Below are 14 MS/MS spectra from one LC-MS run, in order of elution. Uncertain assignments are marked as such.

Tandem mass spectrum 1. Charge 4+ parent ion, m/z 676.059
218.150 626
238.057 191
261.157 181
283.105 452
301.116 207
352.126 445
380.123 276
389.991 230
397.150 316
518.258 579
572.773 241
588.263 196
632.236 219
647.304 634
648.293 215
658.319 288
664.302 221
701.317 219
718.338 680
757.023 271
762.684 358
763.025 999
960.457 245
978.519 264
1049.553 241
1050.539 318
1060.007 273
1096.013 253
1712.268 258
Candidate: EGNNPAENGDAKTDQAQK(+114.04)AEGAGDAK as its M+1 isotope
Estimated confidence: 65%
Other candidates: EGNNPAENGDAK(+114.04)TDQAQKAEGAGDAK as its M+1 isotope (10%); EGNNPAEN(+0.98)GDAKTDQAQK(+114.04)AEGAGDAK (10%)
Peak annotations for the first candidate: 763.025 (y22+++ isotope), 718.338 (y8), 647.304 (y7), 218.150 (y2), 518.258 (y6), 283.105 (b3-H2O), 762.684 (y22+++), 397.150 (b4-H2O), 960.457 (y9), 701.317 (y8-NH3), 301.116 (b3)

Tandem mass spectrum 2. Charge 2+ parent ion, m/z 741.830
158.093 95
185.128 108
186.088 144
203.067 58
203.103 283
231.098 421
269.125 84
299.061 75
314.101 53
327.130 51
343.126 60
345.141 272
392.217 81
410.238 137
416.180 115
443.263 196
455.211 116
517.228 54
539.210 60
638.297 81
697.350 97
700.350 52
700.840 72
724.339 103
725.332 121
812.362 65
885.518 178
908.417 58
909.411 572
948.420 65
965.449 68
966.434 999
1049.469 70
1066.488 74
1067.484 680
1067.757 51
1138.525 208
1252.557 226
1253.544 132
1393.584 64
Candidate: TENATGPSSC[+125.0477]PQR[+10.0083]
Estimated confidence: 90%
Peak annotations: 966.434 (y8), 1067.484 (y9), 909.411 (y7), 231.098 (b2), 203.103 (a2), 345.141 (b3), 1252.557 (y11), 1138.525 (y10), 186.088 (int(NA)), 410.238 (y3), 725.332 (y5), 455.211 (y7++), 416.180 (b4), 185.128 (y1), 158.093 (int(NA-CO)), 638.297 (y4), 1049.469 (y9-H2O), 812.362 (y6), 948.420 (y8-H2O), 517.228 (b5), 327.130 (b3-H2O)

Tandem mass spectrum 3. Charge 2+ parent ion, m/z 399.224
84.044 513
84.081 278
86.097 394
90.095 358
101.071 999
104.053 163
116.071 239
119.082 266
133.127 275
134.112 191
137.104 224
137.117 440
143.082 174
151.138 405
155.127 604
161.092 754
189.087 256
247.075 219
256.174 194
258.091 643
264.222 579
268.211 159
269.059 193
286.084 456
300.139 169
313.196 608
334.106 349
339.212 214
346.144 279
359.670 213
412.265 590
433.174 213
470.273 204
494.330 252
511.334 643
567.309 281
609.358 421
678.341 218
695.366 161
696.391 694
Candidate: TSDMVLK(+4.03)
Estimated confidence: 99%
Matched intensity: 36%
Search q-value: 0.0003
Peak annotations: 161.092 (a2), 696.391 (y6), 264.222 (y2), 609.358 (y5), 151.138 (y1), 86.097 (L/I immonium), 334.106 (int(SDM)), 346.144 (int(DMV)), 133.127 (y1-H2O), 189.087 (b2), 494.330 (y4), 433.174 (int(SDMV)), 134.112 (y1-NH3), 104.053 (M immonium)

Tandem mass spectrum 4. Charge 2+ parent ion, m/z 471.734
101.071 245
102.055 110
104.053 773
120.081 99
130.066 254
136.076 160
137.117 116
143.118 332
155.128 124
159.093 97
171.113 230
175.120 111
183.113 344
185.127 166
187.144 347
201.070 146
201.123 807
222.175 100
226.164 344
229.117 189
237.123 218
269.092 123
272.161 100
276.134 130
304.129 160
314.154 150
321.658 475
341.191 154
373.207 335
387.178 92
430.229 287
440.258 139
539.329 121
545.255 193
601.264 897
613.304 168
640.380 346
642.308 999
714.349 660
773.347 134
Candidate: EVIC[+125.0477]TSR[+10.0083]
Estimated confidence: 90%
Peak annotations: 601.264 (y4), 201.123 (a2), 714.349 (y5), 373.207 (y3), 229.117 (b2), 185.127 (y1), 102.055 (a1), 272.161 (y2)

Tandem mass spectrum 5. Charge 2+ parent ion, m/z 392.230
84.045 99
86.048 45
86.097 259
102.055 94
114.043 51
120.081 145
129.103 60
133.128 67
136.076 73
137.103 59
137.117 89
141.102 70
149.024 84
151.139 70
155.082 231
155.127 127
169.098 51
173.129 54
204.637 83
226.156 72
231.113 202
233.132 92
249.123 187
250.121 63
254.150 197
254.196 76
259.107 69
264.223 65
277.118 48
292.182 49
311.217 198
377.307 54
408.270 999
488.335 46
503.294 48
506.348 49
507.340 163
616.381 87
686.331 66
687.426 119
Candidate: EFVPGVK(+8.01)
Estimated confidence: 99%
Matched intensity: 59%
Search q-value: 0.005
Peak annotations: 408.270 (y4), 155.082 (int(PG)), 311.217 (y3), 254.150 (int(VPG)), 249.123 (a2), 507.340 (y5), 120.081 (F immonium), 155.127 (y1), 84.045 (E-H2O immonium), 102.055 (a1), 137.117 (y1-H2O), 204.637 (y4++), 254.196 (y2), 259.107 (b2-H2O), 277.118 (b2)

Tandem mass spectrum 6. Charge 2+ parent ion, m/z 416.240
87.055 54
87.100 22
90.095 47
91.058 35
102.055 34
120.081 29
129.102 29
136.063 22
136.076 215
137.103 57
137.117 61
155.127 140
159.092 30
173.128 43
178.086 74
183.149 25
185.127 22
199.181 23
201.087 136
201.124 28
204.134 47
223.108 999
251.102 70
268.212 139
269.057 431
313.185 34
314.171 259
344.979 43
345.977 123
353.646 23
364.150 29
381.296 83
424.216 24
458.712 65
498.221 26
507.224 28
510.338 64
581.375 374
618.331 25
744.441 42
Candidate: SYAELIK(+8.01)
Estimated confidence: 99%
Matched intensity: 65%
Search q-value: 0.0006
Peak annotations: 223.108 (a2), 581.375 (y5), 314.171 (int(AEL)), 136.076 (Y immonium), 155.127 (y1), 268.212 (y2), 201.087 (int(AE)), 381.296 (y3), 251.102 (b2), 510.338 (y4), 137.117 (y1-H2O), 744.441 (y6), 102.055 (E immonium), 364.150 (int(YAE))

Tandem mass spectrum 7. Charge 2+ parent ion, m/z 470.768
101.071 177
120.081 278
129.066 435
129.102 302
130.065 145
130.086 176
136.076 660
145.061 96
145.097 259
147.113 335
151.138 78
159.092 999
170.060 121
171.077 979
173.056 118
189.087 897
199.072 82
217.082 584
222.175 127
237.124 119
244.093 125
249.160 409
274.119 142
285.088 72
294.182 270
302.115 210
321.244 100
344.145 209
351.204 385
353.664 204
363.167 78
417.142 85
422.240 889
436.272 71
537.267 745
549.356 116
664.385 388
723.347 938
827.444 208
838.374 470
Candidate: LYDIDVAK(+4.03)
Estimated confidence: 98%
Matched intensity: 16%
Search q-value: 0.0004
Peak annotations: 136.076 (Y immonium), 249.160 (a2), 664.385 (y6), 827.444 (y7), 222.175 (y2), 549.356 (y5), 321.244 (y3), 151.138 (y1), 436.272 (y4)

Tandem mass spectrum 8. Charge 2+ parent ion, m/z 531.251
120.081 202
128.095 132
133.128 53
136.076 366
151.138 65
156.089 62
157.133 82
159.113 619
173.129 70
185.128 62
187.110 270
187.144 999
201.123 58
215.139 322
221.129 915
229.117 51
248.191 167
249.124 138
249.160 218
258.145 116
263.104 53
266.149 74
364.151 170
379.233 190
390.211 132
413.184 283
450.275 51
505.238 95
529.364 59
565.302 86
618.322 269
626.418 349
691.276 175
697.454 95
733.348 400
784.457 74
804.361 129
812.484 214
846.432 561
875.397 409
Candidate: SVALYDC[+125.0477]R[+10.0083]
Estimated confidence: 75%
Peak annotations: 159.113 (a2), 875.397 (y6), 136.076 (Y immonium), 413.184 (y2), 187.110 (b2), 691.276 (y4), 804.361 (y5), 258.145 (b3), 185.128 (y1)

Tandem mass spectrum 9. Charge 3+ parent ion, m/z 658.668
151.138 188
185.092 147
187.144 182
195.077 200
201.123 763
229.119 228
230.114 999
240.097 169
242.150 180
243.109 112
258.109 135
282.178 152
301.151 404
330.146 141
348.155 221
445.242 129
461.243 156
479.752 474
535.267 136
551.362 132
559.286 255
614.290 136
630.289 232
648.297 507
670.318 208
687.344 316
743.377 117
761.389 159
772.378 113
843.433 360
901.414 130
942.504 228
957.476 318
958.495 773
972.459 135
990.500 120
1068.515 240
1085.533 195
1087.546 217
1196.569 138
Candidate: TQAPSYLQQNGVQNYMK(+4.03)
Estimated confidence: 90%
Matched intensity: 58%
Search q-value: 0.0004
Peak annotations: 230.114 (b2), 648.297 (b6), 301.151 (b3), 843.433 (y7), 957.476 (y8), 687.344 (y5), 559.286 (y4), 1068.515 (y9-NH3), 630.289 (b6-H2O), 348.155 (int(PSY)), 670.318 (y5-NH3), 1085.533 (y9), 151.138 (y1), 242.150 (int(LQ)), 761.389 (b7), 461.243 (int(PSYL)), 282.178 (y2), 185.092 (int(PS)), 330.146 (int(PSY-H2O)), 1196.569 (y10-NH3), 445.242 (y3), 743.377 (b7-H2O), 243.109 (int(QN))

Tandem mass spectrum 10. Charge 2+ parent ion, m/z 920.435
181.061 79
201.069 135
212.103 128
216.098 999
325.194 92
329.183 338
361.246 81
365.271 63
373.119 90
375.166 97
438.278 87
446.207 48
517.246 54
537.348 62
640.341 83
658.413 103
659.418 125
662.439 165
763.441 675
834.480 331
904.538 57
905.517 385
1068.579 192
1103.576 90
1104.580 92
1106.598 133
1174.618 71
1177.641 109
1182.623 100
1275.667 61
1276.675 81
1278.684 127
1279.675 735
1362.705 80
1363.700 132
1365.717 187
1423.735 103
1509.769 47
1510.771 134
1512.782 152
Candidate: TSC[+125.0477]GSPNYAAPEVISGR[+6.0201]
Estimated confidence: 90%
Peak annotations: 1279.675 (y12), 763.441 (y7), 905.517 (y9), 834.480 (y8), 1068.579 (y10), 212.103 (int(PN)), 1423.735 (y14), 1182.623 (y11), 375.166 (int(PNY)), 325.194 (y3), 373.119 (int(SC[+125.0477]G)), 438.278 (y4), 640.341 (y12++), 537.348 (y5), 517.246 (int(PNYAA)), 446.207 (int(PNYA))

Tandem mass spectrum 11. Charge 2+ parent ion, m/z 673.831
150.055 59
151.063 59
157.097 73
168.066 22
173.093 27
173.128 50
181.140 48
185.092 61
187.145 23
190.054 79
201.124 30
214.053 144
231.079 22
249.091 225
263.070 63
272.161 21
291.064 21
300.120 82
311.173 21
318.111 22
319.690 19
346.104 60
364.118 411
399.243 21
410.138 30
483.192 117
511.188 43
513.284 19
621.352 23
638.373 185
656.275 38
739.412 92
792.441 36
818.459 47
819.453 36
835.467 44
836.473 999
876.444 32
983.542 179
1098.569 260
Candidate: TM(+15.99)DFPTPAAAFR(+6.02)
Estimated confidence: 99%
Matched intensity: 79%
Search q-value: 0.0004
Peak annotations: 836.473 (y8), 364.118 (b3), 1098.569 (y10), 249.091 (b2), 638.373 (y6), 983.542 (y9), 483.192 (a4), 739.412 (y7), 300.120 (b3-CH4SO), 263.070 (int(M(+15.99)D)), 185.092 (b2-CH4SO), 346.104 (b3-H2O), 181.140 (y1), 818.459 (y8-H2O), 511.188 (b4), 819.453 (y8-NH3), 410.138 (int(M(+15.99)DF)), 621.352 (y6-NH3), 231.079 (b2-H2O), 399.243 (y3), 311.173 (y6-NH3++), 319.690 (y6++)

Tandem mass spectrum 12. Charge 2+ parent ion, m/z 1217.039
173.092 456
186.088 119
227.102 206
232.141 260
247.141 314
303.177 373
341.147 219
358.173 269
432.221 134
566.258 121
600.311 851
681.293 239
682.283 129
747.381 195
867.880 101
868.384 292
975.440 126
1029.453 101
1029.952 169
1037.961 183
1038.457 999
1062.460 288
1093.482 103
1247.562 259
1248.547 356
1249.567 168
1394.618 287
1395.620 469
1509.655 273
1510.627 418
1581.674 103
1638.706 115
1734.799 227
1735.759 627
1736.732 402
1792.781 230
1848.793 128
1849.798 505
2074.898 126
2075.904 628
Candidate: TAGQPEGGPGADFGQ[+0.9840]SC[+125.0477]FPAEAGR
Estimated confidence: 80%
Peak annotations: 1038.457 (b12), 600.311 (y6), 2075.904 (y20), 1735.759 (y16), 1849.798 (y18), 1395.620 (y12), 173.092 (b2), 1510.627 (y13), 303.177 (y3), 1248.547 (y11), 868.384 (y16++), 1062.460 (y9), 358.173 (b4), 232.141 (y2), 681.293 (b8-NH3), 1792.781 (y17), 341.147 (b4-NH3), 227.102 (int(PE)), 747.381 (y7), 1029.952 (y20-NH3++), 432.221 (y4), 975.440 (y8), 566.258 (b6-H2O), 186.088 (int(GQ)), 1638.706 (y15), 1093.482 (y21-H2O++), 1581.674 (y14), 1029.453 (y20-H2O++)

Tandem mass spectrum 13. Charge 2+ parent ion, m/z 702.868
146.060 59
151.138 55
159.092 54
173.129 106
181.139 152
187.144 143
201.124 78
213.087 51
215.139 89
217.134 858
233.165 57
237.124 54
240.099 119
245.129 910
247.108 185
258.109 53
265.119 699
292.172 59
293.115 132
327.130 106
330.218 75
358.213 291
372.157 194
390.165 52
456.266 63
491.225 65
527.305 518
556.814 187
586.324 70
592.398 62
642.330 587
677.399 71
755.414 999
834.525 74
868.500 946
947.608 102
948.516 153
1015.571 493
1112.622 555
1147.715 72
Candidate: EYPFILDAFQR(+6.02)
Estimated confidence: 99%
Matched intensity: 80%
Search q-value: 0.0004
Peak annotations: 755.414 (y6), 868.500 (y7), 245.129 (int(PF)), 217.134 (int(PF-CO)), 265.119 (a2), 642.330 (y5), 1112.622 (y9), 527.305 (y4), 1015.571 (y8), 358.213 (int(PFI)), 372.157 (b3-H2O), 556.814 (y9++), 181.139 (y1), 293.115 (b2), 586.324 (int(PFILD)), 456.266 (y3), 292.172 (y2-NH3), 390.165 (b3)

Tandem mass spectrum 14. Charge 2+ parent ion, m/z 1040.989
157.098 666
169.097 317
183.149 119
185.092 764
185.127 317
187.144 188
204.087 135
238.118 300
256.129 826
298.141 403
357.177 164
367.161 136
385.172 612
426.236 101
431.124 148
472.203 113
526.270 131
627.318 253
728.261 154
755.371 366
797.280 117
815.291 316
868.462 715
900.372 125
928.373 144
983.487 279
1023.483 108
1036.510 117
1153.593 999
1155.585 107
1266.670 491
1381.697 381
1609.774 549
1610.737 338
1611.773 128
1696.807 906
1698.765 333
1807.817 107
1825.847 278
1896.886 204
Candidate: SPAESC[+125.0477]DLLGDIQTC[+125.0477]IR[+10.0083]
Estimated confidence: 90%
Peak annotations: 1153.593 (y9), 1696.807 (y13), 256.129 (b3), 185.092 (b2), 868.462 (y6), 157.098 (a2), 385.172 (b4), 1609.774 (y12), 1266.670 (y10), 298.141 (int(PAE)), 1381.697 (y11), 755.371 (y5), 169.097 (int(PA)), 185.127 (y1), 815.291 (b7), 238.118 (b3-H2O), 983.487 (y7), 1825.847 (y14), 627.318 (y4), 1896.886 (y15), 357.177 (a4), 728.261 (int(PAESC[+125.0477]D)), 431.124 (int(SC[+125.0477]D)), 928.373 (b8), 367.161 (b4-H2O), 526.270 (y3), 900.372 (a8), 797.280 (b7-H2O), 472.203 (b5), 1023.483 (y8-NH3), 1807.817 (y14-H2O)

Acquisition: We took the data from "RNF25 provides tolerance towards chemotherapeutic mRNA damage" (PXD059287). Sampled organism(s): Homo sapiens. Recorded for this sample: strain: HAP1; material: cells; dose: 5 µM; time: 4 hours; extract: diGly (ubiquitin remnant) peptide enrichment. The sample was digested using trypsin. MS/MS on Q Exactive Plus, fragmentation by HCD.